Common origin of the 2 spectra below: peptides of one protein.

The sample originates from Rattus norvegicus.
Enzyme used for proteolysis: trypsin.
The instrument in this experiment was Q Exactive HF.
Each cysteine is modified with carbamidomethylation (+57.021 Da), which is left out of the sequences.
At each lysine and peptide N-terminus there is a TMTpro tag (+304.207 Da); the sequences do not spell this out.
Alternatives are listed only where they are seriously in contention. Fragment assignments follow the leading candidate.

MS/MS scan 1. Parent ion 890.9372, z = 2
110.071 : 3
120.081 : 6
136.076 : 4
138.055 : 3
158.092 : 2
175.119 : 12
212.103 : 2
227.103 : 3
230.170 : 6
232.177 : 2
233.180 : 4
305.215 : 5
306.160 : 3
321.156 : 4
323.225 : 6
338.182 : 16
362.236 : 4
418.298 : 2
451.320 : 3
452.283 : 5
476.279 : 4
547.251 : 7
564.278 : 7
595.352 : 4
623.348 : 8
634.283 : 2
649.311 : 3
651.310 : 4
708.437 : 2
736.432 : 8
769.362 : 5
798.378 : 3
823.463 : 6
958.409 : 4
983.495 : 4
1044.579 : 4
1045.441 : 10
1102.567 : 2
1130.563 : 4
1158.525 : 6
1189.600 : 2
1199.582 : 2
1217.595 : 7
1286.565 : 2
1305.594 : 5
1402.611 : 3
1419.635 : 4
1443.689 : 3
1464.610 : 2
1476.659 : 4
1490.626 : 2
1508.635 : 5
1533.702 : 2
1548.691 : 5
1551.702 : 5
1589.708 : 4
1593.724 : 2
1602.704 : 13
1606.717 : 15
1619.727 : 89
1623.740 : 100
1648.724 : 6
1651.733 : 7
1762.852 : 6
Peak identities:
y1+ 175.12
y2+ 338.18
y4+ 564.28
y5+ 651.31
y6+ 798.38
y7+ 958.41
y8+ 1045.44
y9+ 1158.53
y10+ 1305.59
y11+ 1419.64
b1+ 362.24
b2+ 476.28
b3+ 623.35
b4+ 736.43
b5+ 823.46
b6+ 983.50
b7+ 1130.56
b8+ 1217.60
b10+ 1443.69
y1-NH3+ 158.09
y2-NH3+ 321.16
y4-NH3+ 547.25
y5-NH3+ 634.28
y11-NH3+ 1402.61
b8-H2O+ 1199.58
a3+ 595.35
a4+ 708.44
a7+ 1102.57
a8+ 1189.60
imm F 120.08
imm Y 136.08
cleaved tag 305.22
Leading candidate: GNFLSCFSPEYR, 99%

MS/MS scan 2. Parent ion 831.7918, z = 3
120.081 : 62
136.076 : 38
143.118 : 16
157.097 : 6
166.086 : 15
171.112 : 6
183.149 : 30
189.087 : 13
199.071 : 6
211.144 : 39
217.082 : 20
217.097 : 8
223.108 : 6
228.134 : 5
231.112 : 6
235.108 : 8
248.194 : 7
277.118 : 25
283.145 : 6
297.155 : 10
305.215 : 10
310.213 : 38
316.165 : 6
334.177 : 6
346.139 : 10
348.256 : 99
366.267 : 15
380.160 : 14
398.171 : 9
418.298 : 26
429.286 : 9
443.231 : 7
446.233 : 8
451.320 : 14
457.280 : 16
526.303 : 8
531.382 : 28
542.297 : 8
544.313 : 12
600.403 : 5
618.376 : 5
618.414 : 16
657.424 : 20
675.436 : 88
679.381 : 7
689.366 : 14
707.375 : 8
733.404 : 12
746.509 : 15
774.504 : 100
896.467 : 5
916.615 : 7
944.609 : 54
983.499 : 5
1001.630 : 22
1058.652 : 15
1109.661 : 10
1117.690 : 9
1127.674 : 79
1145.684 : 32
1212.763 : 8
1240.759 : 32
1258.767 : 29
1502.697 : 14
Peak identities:
y1+ 166.09
b1+ 418.30
b2+ 531.38
b3+ 618.41
b4+ 675.44
b5+ 774.50
b7+ 944.61
b8+ 1001.63
b9+ 1058.65
b10+ 1145.68
b11+ 1258.77
y2-H2O+ 277.12
b3-H2O+ 600.40
b4-H2O+ 657.42
b10-H2O+ 1127.67
b11-H2O+ 1240.76
a5+ 746.51
a7+ 916.62
a10+ 1117.69
int GI-CO 143.12
int GV 157.10
int GI 171.11
int IP-CO 183.15
int SE-CO 189.09
int SE-H2O 199.07
int IP 211.14
int SE 217.08
int FS-H2O 217.10
int GIG 228.13
int FS 235.11
int PIV 310.21
int VFS-H2O 316.17
int VFS 334.18
int FSY-H2O 380.16
int FSY 398.17
int PIVF 457.28
int PIVFS 544.31
int PIVFSY 707.38
imm F 120.08
imm Y 136.08
cleaved tag 305.22
Leading candidate: LLSGVGIGGSIPIVFSYFSEF, 99%

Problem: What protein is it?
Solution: Synaptic vesicle glycoprotein 2A (Sv2a, Q02563).

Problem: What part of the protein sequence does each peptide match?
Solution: LLSGVGIGGSIPIVFSYFSEF (263-283), GNFLSCFSPEYR (433-444).

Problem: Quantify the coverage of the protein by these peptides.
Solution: That is 33 of 742 residues, so 4%.